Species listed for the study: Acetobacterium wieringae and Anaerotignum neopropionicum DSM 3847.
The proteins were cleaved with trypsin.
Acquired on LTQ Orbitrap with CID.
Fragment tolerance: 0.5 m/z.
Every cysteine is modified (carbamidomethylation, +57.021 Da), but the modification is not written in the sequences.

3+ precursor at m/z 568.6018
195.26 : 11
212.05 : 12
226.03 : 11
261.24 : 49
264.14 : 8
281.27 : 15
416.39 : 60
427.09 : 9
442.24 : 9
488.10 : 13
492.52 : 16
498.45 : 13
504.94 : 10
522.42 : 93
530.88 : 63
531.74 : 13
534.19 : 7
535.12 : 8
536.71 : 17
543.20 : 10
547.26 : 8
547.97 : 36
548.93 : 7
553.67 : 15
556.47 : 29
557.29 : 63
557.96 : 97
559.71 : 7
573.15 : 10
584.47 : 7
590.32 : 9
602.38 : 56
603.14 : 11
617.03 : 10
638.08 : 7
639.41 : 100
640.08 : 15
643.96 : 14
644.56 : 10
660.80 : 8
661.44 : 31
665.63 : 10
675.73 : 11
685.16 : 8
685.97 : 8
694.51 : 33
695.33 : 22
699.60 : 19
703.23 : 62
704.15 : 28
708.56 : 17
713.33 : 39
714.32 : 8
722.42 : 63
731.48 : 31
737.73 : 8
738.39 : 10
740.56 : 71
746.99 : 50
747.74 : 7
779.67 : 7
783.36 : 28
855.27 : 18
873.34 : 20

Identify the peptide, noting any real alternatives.
1) NPSQYAPDTKPEDNK	99%

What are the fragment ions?
y2 = 261.24 | y5 = 602.38 | y7(2+) = 416.39 | y9(2+) = 522.42 | y10(2+) = 557.96 | y11(2+) = 639.41 | y12(2+) = 703.23 | y13(2+) = 746.99 | y14(3+) = 530.88 | b2 = 212.05 | b5 = 590.32 | b6 = 661.44 | b8 = 873.34 | b13(2+) = 722.42 | b14(2+) = 779.67 | y5-H2O = 584.47 | b3-H2O = 281.27